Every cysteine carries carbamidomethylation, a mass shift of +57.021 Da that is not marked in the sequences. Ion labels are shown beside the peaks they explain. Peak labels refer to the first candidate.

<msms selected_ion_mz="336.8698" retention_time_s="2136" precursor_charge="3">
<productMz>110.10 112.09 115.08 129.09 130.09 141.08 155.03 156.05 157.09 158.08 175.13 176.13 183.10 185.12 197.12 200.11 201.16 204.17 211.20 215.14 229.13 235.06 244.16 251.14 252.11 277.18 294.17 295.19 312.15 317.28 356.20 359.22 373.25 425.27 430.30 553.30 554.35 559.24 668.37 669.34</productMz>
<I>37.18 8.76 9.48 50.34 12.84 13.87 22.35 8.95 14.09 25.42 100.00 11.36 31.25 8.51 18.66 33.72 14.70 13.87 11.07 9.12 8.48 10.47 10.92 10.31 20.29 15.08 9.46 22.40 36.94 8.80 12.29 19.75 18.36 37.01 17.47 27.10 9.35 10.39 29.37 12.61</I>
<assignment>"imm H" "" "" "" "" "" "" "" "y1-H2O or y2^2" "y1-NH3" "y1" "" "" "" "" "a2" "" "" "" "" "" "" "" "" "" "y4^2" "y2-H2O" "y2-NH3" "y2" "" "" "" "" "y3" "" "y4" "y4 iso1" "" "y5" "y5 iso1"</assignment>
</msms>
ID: INLDKIHR (0.99)
Calculated mass: 1007.5876 Da; Share of listed intensity explained: 51%; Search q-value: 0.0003; Stretches of unproven order: I1-L3

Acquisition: Taxonomy: Escherichia coli. Sample conditions: material: cells. Enzyme: trypsin. The instrument was Orbitrap Fusion Lumos. Low-resolution MS/MS; allow 0.5 m/z on fragment masses.